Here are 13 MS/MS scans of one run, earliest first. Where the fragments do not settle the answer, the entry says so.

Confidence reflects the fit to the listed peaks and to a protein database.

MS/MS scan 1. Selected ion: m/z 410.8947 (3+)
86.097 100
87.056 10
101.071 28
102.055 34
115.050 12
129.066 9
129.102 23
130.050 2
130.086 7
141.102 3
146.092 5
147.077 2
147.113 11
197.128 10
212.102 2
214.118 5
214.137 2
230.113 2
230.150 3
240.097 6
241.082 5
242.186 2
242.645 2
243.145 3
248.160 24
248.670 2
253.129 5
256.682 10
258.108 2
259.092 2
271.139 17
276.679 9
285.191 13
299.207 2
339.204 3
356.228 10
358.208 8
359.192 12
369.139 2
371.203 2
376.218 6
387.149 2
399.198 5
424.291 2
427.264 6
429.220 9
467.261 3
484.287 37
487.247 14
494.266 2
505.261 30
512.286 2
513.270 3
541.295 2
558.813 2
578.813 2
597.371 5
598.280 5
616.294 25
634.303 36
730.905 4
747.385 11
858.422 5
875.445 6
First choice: LK[GG]QIEEQTK - near certain
Bonds covered: 7 of 8
Taxon: Mus musculus
What each peak is:
imm L/I 86.097
imm Q 101.071
imm E 102.055
y1-H2O 129.102
y1-NH3 130.086
y1 147.113
internal-QT-H2O 212.102
internal-QT 230.113
y2-H2O 230.150
internal-EQ-H2O 240.097
internal-EE-H2O 241.082
b3²⁺ 242.645
y2 248.160
internal-EQ 258.108
internal-EE 259.092
b2-NH3 339.204
b2 356.228
y3-H2O 358.208
y3-NH3 359.192
internal-EEQ-H2O 369.139
internal-K[GG]Q 371.203
y3 376.218
internal-EEQ 387.149
y7-H2O²⁺ 429.220
b3-NH3 467.261
b3 484.287
y4-H2O 487.247
y4 505.261
b4 597.371
y5-H2O 616.294
y5 634.303
y6 747.385
y7-NH3 858.422
y7 875.445

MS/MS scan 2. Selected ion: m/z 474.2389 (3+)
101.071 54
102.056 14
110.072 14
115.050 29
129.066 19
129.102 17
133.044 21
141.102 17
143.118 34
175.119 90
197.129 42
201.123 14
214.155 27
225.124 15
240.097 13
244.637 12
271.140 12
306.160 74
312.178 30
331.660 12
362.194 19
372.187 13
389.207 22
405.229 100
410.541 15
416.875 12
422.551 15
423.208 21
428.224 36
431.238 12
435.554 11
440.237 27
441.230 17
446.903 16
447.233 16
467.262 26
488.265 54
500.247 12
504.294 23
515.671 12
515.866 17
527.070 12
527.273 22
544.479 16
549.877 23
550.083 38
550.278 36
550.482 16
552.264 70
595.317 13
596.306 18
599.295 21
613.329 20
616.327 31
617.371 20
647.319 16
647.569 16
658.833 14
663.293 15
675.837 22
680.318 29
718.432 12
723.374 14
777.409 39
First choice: QLK[GG]EQQM[Oxidation]VMR - near certain
Bonds covered: 6 of 9
What each peak is:
a1 101.071
imm E 102.056
y1 175.119
a2 214.155
b2-NH3 225.124
y2 306.160
b5-H2O²⁺ 362.194
y3 405.229
b3-NH3 467.262
y4-CH4SO 488.265
internal-K[GG]EQ 500.247
y4 552.264
b4-H2O 595.317
b4-NH3 596.306
b4 613.329
y5-CH4SO 616.327
y5-NH3 663.293
y5 680.318
b5-H2O 723.374

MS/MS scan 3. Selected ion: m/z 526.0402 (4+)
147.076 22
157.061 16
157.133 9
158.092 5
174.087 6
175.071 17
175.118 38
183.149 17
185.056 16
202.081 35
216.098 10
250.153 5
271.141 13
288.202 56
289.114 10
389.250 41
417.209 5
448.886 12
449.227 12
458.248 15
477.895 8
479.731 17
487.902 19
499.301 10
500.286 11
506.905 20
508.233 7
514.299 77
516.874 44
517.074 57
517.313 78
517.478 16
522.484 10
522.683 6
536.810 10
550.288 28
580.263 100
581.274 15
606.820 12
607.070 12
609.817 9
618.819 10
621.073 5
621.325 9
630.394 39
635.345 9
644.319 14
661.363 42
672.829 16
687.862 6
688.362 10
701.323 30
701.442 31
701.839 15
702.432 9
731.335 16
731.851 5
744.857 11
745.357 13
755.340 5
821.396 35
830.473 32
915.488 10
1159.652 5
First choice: PLAK[GG]DLLHPSPEEEKRK - toss-up
What each peak is:
a2 183.149
y7²⁺ 458.248
y9²⁺ 550.288
y10-H2O²⁺ 609.817
y10²⁺ 618.819
b5-H2O 621.325
y7 915.488

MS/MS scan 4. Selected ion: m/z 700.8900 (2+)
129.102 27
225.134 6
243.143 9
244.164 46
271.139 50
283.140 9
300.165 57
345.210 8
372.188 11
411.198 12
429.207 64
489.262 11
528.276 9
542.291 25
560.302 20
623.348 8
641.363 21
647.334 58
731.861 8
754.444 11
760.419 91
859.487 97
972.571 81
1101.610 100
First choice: GK[GG]EIVLSAGSTPK - near certain
Bonds covered: 9 of 12
Taxon: Mus musculus
What each peak is:
y1-H2O 129.102
y2 244.164
b2-NH3 283.140
b2 300.165
y3 345.210
internal-K[GG]E 372.188
b3-H2O 411.198
b3 429.207
y5 489.262
b4 542.291
y6 560.302
b5-H2O 623.348
b5 641.363
y7 647.334
b6 754.444
y8 760.419
y9 859.487
y10 972.571
y11 1101.610

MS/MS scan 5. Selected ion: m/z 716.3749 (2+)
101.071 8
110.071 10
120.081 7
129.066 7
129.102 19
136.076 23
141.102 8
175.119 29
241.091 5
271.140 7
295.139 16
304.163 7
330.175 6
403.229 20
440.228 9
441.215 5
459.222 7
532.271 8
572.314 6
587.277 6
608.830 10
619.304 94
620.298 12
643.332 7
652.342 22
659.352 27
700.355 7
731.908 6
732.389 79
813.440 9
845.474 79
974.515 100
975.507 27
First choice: GASK[GG]EILSEVER - near certain
Bonds covered: 10 of 11
Taxon: Mus musculus
What each peak is:
a2 101.071
b2 129.066
y1 175.119
y2 304.163
internal-SK[GG] 330.175
y3 403.229
b4-H2O 440.228
b4-NH3 441.215
internal-SK[GG]E 459.222
y4 532.271
b5 587.277
y9²⁺ 608.830
y5 619.304
y10-H2O²⁺ 643.332
y10²⁺ 652.342
b6 700.355
y6 732.389
b7 813.440
y7 845.474
y8 974.515

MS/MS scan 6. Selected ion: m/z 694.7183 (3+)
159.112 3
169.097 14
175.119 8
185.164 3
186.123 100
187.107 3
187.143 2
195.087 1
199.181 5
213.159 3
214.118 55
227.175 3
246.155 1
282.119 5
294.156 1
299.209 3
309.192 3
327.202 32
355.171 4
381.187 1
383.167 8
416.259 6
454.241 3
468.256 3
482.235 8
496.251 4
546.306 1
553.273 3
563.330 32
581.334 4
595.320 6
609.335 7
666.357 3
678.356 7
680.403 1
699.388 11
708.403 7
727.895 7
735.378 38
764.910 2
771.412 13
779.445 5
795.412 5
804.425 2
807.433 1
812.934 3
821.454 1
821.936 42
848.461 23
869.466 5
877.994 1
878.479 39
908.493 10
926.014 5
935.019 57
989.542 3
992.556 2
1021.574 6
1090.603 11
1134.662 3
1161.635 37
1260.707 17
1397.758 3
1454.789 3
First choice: NVLLTSGHVAK[GG]IGDFGLAR - near certain
Bonds covered: 16 of 18
Taxon: Mus musculus
What each peak is:
y1 175.119
internal-VL-CO 185.164
a2 186.123
internal-GH 195.087
internal-LL-CO 199.181
internal-VL 213.159
b2 214.118
internal-LL 227.175
y2 246.155
internal-SGH 282.119
internal-GHV 294.156
a3 299.209
b3-H2O 309.192
b3 327.202
internal-SGHV 381.187
internal-TSGH 383.167
y4 416.259
y5-NH3 546.306
y5 563.330
b11-NH3²⁺ 609.335
y6 678.356
y12²⁺ 699.388
y13²⁺ 727.895
y7 735.378
y14²⁺ 771.412
y15-H2O²⁺ 812.934
y15²⁺ 821.936
y8 848.461
y16-H2O²⁺ 869.466
y16²⁺ 878.479
y17-H2O²⁺ 926.014
y17²⁺ 935.019
b10 992.556
y9 1090.603
y10 1161.635
y11 1260.707
y12 1397.758
y13 1454.789

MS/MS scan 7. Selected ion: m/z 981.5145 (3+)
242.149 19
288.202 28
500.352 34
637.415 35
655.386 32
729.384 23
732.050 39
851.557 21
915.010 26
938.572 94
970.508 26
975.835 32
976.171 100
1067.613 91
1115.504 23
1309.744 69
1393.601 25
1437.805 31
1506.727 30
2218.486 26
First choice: QLEDGRTLSDYNIQK[GG]ESTLHLVLR - very likely
Bonds covered: 8 of 23
What each peak is:
b2 242.149
y2 288.202
y4 500.352
y5 637.415
y10²⁺ 655.386
y8 938.572
precursor-NH3³⁺ 975.835
precursor-NH3³⁺ isotope 976.171
y9 1067.613
y10 1309.744
y11 1437.805

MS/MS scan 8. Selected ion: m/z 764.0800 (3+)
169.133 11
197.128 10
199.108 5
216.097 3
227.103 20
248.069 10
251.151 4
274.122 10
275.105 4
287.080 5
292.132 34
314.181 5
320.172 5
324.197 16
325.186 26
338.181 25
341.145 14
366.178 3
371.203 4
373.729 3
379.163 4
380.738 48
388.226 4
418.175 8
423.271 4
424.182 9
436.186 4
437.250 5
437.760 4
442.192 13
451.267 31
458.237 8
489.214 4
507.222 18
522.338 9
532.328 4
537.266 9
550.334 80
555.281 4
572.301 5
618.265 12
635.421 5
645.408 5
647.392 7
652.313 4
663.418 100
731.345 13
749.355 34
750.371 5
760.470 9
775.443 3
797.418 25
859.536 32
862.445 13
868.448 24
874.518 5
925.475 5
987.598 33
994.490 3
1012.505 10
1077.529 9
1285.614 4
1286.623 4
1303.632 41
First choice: ISHLVLPVQPENTLK[GG]AGSC[Carbamidomethyl]L - near certain
Bonds covered: 14 of 19
Taxon: Mus musculus
What each peak is:
internal-PV-CO 169.133
internal-PV 197.128
internal-PE-CO 199.108
internal-NT 216.097
internal-PE 227.103
internal-SC[Carbamidomethyl] 248.069
internal-HL 251.151
y2-H2O 274.122
y2 292.132
internal-K[GG]A 314.181
b3-H2O 320.172
internal-PVQ 325.186
b3 338.181
internal-PEN 341.145
y6-H2O²⁺ 366.178
internal-K[GG]AG 371.203
y3 379.163
b7²⁺ 380.738
y4-H2O 418.175
a4 423.271
y4 436.186
internal-SHLV 437.250
internal-PENT 442.192
b4 451.267
internal-K[GG]AGS 458.237
y5-H2O 489.214
y5 507.222
a5 522.338
b5-H2O 532.328
b5 550.334
a6 635.421
b6-H2O 645.408
y11²⁺ 652.313
b6 663.418
y6-H2O 731.345
y6 749.355
b7 760.470
internal-PENTLK[GG] 797.418
b8 859.536
y7 862.445
b9 987.598
y9 1077.529
y11-H2O 1285.614
y11-H2O isotope 1286.623
y11 1303.632

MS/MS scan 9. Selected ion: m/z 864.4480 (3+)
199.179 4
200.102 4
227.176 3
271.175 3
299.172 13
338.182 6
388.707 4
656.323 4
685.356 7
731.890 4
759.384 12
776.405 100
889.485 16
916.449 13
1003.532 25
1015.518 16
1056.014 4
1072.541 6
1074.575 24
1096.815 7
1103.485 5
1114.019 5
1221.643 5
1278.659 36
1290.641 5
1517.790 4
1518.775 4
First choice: VAQPK[GG]NLEGYVGFANLPNQVYR - very likely
Bonds covered: 8 of 21
Taxon: Mus musculus
What each peak is:
internal-AQ 200.102
a3 271.175
b3 299.172
y2 338.182
y6²⁺ 388.707
b13²⁺ 759.384
y6 776.405
y7 889.485
y8 1003.532
y9 1074.575
y10 1221.643
y11 1278.659
b13 1517.790

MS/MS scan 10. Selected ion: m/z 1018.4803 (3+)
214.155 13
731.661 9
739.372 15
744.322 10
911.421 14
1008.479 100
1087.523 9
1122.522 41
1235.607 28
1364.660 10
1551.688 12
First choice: QLENSLNEFGEK[GG]WELNPGDGAFYGPK - toss-up
What each peak is:
a2 214.155
y7 739.372
y9 911.421
y10 1008.479
y11 1122.522
y12 1235.607
y13 1364.660

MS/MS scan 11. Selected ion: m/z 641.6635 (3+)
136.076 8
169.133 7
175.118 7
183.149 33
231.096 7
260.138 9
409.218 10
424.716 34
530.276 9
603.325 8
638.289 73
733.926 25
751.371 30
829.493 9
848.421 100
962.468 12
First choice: TWK[GG]FVEGLPINDFSR - near certain
Bonds covered: 7 of 14
Taxon: Mus musculus
What each peak is:
y1 175.118
a2 260.138
y3 409.218
y7²⁺ 424.716
b3 530.276
y5 638.289
y6 751.371
y7 848.421
b7 962.468

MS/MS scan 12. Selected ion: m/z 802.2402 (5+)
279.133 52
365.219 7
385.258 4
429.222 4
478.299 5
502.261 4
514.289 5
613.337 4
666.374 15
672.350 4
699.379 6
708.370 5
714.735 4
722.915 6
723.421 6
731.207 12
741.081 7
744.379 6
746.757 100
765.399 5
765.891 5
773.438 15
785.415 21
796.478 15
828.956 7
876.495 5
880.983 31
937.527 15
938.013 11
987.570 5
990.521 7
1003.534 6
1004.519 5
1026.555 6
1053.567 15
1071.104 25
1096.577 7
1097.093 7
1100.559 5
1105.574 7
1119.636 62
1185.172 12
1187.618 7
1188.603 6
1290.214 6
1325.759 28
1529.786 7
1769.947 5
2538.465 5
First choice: LQPASSSK[GG]LPAFSPLMPPAVISQTLLLDNPHKEPIR - very likely
Bonds covered: 12 of 35
Taxon: Mus musculus
What each peak is:
internal-PPAV 365.219
y3 385.258
internal-PPAVI 478.299
internal-PAFSPL 613.337
y11²⁺ 666.374
y12²⁺ 722.915
y12²⁺ isotope 723.421
y20³⁺ 746.757
y13²⁺ 773.438
y14-NH3²⁺ 828.956
y7 876.495
y15²⁺ 880.983
y16²⁺ 937.527
b9 1026.555
y19²⁺ 1071.104
y9 1105.574
y20²⁺ 1119.636
y23²⁺ 1290.214

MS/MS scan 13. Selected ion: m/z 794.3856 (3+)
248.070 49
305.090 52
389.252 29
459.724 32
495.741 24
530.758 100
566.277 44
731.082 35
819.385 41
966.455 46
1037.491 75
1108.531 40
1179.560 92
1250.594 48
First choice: SC[Carbamidomethyl]GVSLATAAAAAAAAAFGDEEK[GG]K - very likely
Bonds covered: 9 of 23
Taxon: Mus musculus
What each peak is:
b2 248.070
b3 305.090
y2 389.252
y6 819.385
y7 966.455
y8 1037.491
y9 1108.531
y10 1179.560
y11 1250.594

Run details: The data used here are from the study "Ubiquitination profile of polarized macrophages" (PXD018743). In terms of species, the sample is from Mus musculus. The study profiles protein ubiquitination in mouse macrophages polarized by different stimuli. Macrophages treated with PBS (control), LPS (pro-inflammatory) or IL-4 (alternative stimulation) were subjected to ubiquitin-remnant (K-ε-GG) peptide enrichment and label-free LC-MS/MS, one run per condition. Urea lysis, DTT reduction, iodoacetamide alkylation, trypsin digestion, C18 desalting, K-ε-GG antibody enrichment (PTMScan); nanoLC on 30 cm C18 column, Q Exactive Plus data-dependent top 10, positive mode. Recorded for this sample: material: macrophages; treatment: vehicle (PBS); extract: K-ε-GG ubiquitin remnant peptide enrichment. Digestion protease: trypsin. Tandem mass spectra were obtained by HCD.